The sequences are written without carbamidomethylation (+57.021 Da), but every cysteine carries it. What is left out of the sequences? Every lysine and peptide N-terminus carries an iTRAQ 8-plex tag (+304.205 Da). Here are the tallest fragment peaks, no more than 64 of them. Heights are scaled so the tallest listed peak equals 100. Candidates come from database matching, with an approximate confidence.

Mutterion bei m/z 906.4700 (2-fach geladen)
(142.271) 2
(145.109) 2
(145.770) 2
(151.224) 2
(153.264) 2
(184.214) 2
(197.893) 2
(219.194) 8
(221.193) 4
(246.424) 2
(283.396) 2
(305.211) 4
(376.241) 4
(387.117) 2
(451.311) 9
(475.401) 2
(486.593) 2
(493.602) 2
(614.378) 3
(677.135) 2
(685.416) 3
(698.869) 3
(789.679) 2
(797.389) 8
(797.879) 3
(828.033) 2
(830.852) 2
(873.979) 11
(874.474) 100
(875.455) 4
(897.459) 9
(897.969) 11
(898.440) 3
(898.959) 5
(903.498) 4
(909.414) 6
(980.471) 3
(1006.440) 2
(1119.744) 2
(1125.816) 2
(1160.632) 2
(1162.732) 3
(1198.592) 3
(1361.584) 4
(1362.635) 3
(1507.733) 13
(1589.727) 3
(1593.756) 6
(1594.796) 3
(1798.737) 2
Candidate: AM[Oxidation]EQEAFAYK
Confidence in the match: 99%
Competing matches: none close
Modified residues: oxidation on M2 | Chemical formula: C67[13C]14H126N18[15N]2O24S | Calculated monoisotopic mass: 1810.9385 Da | Matched intensity: 54% | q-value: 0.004
Interpreted peaks:
451.311: y1
614.378: y2
685.416: y3
1160.632: y7
909.414: b5
980.471: b6
1198.592: b8
874.474: p-64^2+
897.459: p-18^2+
897.969: p-17^2+
305.211: tag ion

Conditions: Species of origin: Phaeodactylum tricornutum. Sample details: material: cells. Peptides were produced with trypsin as the protease. The data come from LTQ Orbitrap Velos.